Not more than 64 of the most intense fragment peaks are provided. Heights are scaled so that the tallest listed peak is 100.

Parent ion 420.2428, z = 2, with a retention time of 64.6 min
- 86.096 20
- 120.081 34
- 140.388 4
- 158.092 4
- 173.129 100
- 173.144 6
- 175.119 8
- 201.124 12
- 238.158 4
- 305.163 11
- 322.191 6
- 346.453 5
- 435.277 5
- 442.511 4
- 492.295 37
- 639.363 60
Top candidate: SLFGIFR (0.99)
Modified residues: none
Intensity explained: 93%
Cleavages seen: 5 of 6
Neutral mass: 838.471 Da
Order not shown by the fragments: S1-L2
Matched peaks: 86.096 = imm(L/I); 120.081 = imm(F); 158.092 = y(1)-NH3; 173.129 = a(2); 175.119 = y(1); 201.124 = b(2); 305.163 = y(2)-NH3; 322.191 = y(2); 435.277 = y(3); 492.295 = y(4); 639.363 = y(5)

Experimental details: Species: Arabidopsis thaliana. Recorded for this sample: material: seedlings; time: 1 week old; genotype: gyf-1 complemented with pGYF1-GYF1-GFP; treatment: GFP-Trap pull-down; extract: GFP-Trap immunoprecipitate, on-bead digest. The digesting enzyme was trypsin. Mass spectrometer Orbitrap Eclipse, fragmentation HCD.